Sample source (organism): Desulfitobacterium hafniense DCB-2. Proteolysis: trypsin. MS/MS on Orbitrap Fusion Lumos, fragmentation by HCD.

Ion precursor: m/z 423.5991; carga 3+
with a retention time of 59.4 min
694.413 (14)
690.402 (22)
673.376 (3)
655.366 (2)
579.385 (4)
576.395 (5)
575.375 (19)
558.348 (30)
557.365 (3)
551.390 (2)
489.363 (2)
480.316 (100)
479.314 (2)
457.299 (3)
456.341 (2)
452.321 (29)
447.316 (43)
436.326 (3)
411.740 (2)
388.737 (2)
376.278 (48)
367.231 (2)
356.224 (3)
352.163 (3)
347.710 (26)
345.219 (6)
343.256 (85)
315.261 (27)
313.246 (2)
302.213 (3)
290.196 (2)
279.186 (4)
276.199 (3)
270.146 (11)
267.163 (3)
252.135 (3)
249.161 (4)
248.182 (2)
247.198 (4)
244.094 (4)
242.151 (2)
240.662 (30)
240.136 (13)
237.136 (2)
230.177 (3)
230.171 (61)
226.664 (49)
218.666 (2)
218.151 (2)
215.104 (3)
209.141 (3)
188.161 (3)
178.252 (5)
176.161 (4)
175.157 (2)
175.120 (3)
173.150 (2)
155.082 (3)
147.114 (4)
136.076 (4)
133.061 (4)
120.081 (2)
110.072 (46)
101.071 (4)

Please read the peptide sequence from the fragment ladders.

Taking the precursor at m/z 423.5991 with its charge of 3+, we get a neutral mass of 1267.775 Da.

We read the y series from the C-terminus, starting from water plus a proton (19.018):
y1 376.278: +357.260 = K(+229.16)
y2 447.316: +71.038 = A
y3 575.375: +128.059 = Q
y4 690.402: +115.027 = D
From: last y ion; to: whole peptide (MH+); difference: 578.38 = a gap, left open

Here is the b series, read from the N-terminus and starting from a proton (1.007):
b1 343.256: +342.249 = L/I with the terminal +229.16
b2 480.316: +137.060 = H
b3 579.385: +99.069 = V
b4 694.413: +115.028 = D
Beyond the last b ion, up to the whole peptide (MH+, less water): 556.36 = a gap, left open

The peptide comes out as [TMT6plex]-LHVDQAK[TMT6plex], calculated mass 1267.765 Da. The ladders do not distinguish L from I.

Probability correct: 99%
Fragment annotation:
immonium Q: 101.071
immonium H: 110.072
internal HV-CO: 209.141
internal VD: 215.104
tag ion: 230.171
internal HV: 237.136
b2^2+: 240.662
internal DQ: 244.094
b3^2+: 290.196
a1: 315.261
b1: 343.256
b4^2+: 347.710
internal HVD: 352.163
y1: 376.278
b5^2+: 411.740
y2: 447.316
a2: 452.321
b2: 480.316
a3: 551.390
y3-H2O: 557.365
y3-NH3: 558.348
y3: 575.375
b3: 579.385
y4-NH3: 673.376
y4: 690.402
b4: 694.413